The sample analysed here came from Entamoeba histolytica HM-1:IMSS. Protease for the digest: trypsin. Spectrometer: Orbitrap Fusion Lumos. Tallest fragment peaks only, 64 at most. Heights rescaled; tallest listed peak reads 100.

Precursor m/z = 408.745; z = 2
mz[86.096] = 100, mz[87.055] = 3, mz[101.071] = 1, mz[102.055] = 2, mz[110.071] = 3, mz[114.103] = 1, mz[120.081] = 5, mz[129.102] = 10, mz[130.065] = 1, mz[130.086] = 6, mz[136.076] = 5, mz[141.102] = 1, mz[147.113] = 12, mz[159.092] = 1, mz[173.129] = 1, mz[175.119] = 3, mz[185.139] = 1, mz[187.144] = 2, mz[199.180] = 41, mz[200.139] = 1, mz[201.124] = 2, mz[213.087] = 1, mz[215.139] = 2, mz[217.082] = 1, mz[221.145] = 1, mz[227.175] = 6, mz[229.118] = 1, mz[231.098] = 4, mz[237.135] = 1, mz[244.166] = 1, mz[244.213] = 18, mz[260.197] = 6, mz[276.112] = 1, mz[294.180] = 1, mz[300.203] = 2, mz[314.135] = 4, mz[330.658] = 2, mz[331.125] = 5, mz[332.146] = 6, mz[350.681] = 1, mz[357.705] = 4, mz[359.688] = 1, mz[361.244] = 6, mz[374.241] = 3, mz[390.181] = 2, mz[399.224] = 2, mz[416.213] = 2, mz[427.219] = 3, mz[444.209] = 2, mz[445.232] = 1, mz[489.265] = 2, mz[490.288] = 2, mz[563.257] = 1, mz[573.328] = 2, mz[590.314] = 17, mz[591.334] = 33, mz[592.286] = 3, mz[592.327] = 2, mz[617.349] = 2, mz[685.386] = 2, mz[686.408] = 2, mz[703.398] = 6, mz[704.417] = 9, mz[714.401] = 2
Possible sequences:
* LLTDNIK	near certain, 99%
Modifications: none; Elemental formula: C36H65N9O12; Calculated mass: 815.4753 Da; Bonds covered: 6 of 6; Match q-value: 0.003; Measured neutral mass: 815.475 Da
Assigned peaks: imm. L/I = 86.096; imm. N = 87.055; y1-H2O = 129.102; y1-NH3 = 130.086; y1 = 147.113; LT-CO internal = 187.144; a2 = 199.180; LT internal = 215.139; TD internal = 217.082; b2 = 227.175; y2 = 260.197; TDN internal = 331.125; y3 = 374.241; LTDN internal = 444.209; y4 = 489.265; y5 = 590.314; y6-H2O = 685.386; y6 = 703.398